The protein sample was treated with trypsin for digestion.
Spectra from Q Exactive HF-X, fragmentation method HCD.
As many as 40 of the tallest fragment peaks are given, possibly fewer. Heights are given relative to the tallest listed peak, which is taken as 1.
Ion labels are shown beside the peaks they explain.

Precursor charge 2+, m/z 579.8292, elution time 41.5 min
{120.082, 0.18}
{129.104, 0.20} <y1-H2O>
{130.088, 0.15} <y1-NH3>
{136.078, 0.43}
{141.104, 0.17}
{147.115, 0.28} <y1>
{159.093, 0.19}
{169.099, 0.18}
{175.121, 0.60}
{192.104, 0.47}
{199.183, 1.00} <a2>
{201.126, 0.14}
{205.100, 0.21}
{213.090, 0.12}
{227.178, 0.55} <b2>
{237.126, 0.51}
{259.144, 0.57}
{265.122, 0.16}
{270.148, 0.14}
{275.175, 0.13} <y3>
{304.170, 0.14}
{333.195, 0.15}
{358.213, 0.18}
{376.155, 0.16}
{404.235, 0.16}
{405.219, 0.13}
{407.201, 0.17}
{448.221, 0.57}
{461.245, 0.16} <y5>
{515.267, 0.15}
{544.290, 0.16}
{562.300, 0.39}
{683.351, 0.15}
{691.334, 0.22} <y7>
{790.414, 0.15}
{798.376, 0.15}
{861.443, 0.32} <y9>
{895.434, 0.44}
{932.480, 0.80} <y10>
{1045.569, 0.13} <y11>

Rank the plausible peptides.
{"ILAGLETADAGK": "99%"}

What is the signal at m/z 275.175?
The ion y3 accounts for m/z 275.175: the last 3 residues (AGK), charge 1+.